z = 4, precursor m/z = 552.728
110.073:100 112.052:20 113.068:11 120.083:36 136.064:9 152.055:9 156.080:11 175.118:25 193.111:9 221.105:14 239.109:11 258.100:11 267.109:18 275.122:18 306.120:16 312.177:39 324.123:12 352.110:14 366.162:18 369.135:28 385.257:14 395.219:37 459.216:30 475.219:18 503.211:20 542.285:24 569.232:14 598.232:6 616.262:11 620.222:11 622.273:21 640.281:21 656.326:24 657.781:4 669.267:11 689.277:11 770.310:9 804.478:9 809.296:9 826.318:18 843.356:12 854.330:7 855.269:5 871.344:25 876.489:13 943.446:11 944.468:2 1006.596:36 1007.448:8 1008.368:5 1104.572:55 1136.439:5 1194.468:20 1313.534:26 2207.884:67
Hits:
  C(+57.02)AHHNNHHEGFM(+15.99)NFM(+15.99)HR, very likely
Mods: carbamidomethylation on C1, oxidation on M12 and oxidation on M15 | Calculated mass: 2206.8745 Da | Intensity explained: 48% | Bond coverage: 7 of 16 | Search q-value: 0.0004 | Observed mass: 2206.883 Da | Order not shown by the fragments: C1-H3, H4-H7, H8-E9, F11-F14
Fragment ions:
110.073 100 imm H
112.052 20 none
113.068 11 none
120.083 36 imm F
136.064 9 none
152.055 9 none
156.080 11 none
175.118 25 y1
193.111 9 none
221.105 14 none
239.109 11 none
258.100 11 none
267.109 18 none
275.122 18 none
306.120 16 none
312.177 39 y2
324.123 12 none
352.110 14 none
366.162 18 none
369.135 28 b3
385.257 14 none
395.219 37 y3-CH4SO
459.216 30 y3
475.219 18 none
503.211 20 internal HHNN
542.285 24 y4-CH4SO
569.232 14 b9 2+
598.232 6 none
616.262 11 none
620.222 11 none
622.273 21 none
640.281 21 none
656.326 24 y5-CH4SO
657.781 4 none
669.267 11 y10 2+
689.277 11 none
770.310 9 none
804.478 9 none
809.296 9 none
826.318 18 none
843.356 12 none
854.330 7 none
855.269 5 none
871.344 25 b7
876.489 13 none
943.446 11 none
944.468 2 none
1006.596 36 none
1007.448 8 none
1008.368 5 b16-H2O 2+
1104.572 55 none
1136.439 5 none
1194.468 20 b10
1313.534 26 none
2207.884 67 precursor

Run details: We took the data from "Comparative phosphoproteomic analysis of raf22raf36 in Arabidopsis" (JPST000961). The sample was prepared from Arabidopsis thaliana. The study examines how the Raf-like kinases Raf36 and Raf22, which act downstream of SnRK2 kinases, shape abscisic acid (ABA) signalling in Arabidopsis. Phosphoproteomes of wild-type and raf22raf36-1 double mutant plants were compared to find proteins phosphorylated downstream of these kinases. For digestion, trypsin was used. Spectrometer: TripleTOF 5600.